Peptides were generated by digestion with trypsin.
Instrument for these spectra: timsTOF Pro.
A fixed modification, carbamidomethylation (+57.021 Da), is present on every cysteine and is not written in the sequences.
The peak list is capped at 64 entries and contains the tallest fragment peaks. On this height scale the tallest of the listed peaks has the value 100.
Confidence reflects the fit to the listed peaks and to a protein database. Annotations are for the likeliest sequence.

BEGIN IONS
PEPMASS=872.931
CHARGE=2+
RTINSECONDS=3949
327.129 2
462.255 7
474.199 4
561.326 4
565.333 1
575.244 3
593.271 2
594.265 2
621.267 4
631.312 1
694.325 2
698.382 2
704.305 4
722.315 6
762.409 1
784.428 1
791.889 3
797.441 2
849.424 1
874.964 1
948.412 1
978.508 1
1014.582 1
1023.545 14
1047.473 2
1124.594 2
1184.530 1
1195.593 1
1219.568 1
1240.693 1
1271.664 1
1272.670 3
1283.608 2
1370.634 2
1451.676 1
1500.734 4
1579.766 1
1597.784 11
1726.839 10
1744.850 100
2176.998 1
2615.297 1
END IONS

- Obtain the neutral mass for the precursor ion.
  The value is 1743.847 Da, the product of (m/z − 1.00728) and 2.

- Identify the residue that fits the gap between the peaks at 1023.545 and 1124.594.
  The interval measures 101.049 and matches threonine (T), residue mass 101.048.

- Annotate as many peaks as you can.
  462.255 → y4
561.326 → y5 +V
698.382 → y6 +H
797.441 → y7 +V
1023.545 → y9 +PE
1124.594 → y10 +T
1271.664 → y11 +F
1500.734 → y13 +ND
1597.784 → y14 +P
474.199 → b4
621.267 → b5 +F
722.315 → b6 +T
948.412 → b8 +PE
1047.473 → b9 +V
1184.530 → b10 +H
1283.608 → b11 +V
1370.634 → b12 +S
1579.766 → y14-H2O
704.305 → b6-H2O
593.271 → a5
1744.850 → precursor
327.129 → int PND
575.244 → int PNDFT

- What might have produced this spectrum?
  FPNDFTPEVHVSLDK
Certainty: 0.99

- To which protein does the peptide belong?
  Hemoglobin embryonic subunit alpha-like (LOC116059739, A0A8C9X054, Sander lucioperca), residues 192 to 206.

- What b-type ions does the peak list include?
  b4, b5, b6, b8, b9, b10, b11 and b12.